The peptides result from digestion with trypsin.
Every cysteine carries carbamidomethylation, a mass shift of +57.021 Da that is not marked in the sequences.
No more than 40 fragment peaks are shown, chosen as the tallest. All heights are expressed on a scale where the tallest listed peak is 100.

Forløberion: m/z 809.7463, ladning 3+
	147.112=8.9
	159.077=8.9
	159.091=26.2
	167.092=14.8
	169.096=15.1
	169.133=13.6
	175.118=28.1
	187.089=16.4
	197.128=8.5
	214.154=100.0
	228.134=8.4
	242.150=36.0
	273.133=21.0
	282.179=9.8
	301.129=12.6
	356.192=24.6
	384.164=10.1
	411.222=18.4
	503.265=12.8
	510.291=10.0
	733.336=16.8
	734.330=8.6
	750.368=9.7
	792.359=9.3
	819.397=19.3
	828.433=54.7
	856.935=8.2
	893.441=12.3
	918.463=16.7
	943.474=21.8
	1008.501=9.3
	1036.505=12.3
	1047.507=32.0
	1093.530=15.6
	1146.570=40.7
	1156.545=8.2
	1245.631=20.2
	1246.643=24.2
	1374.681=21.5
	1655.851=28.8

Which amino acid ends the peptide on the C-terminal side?
K, that is, lysine.

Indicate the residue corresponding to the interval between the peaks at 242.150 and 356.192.
Gap: 114.042 | Match: asparagine (N) | Residue mass: 114.043

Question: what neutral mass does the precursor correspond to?
Subtract 1.00728 from the m/z and multiply the result by 3: 2426.217 Da.

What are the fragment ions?
147.112 -> y1 | 159.091 -> immonium W | 169.096 -> internal PA | 214.154 -> a3 | 228.134 -> internal LN | 242.150 -> b3 | 273.133 -> internal NW-CO | 282.179 -> internal PAL | 301.129 -> internal NW | 356.192 -> b4 | 411.222 -> internal EPAL | 503.265 -> y4 | 510.291 -> internal PALEV | 819.397 -> y6 | 828.433 -> y14(2+) | 918.463 -> y7 | 943.474 -> y16(2+) | 1036.505 -> y17(2+) | 1047.507 -> y8 | 1093.530 -> y18(2+) | 1146.570 -> y9 | 1245.631 -> y10 | 1246.643 -> y10 iso1 | 1374.681 -> y11 | 1655.851 -> y14

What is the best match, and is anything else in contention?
{"GALNWTEPALEVVEVCRPCVK": "almost certain, 99%"}

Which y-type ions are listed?
y1, y4, y6, y7, y8, y9, y10, y11, y14, y16, y17 and y18.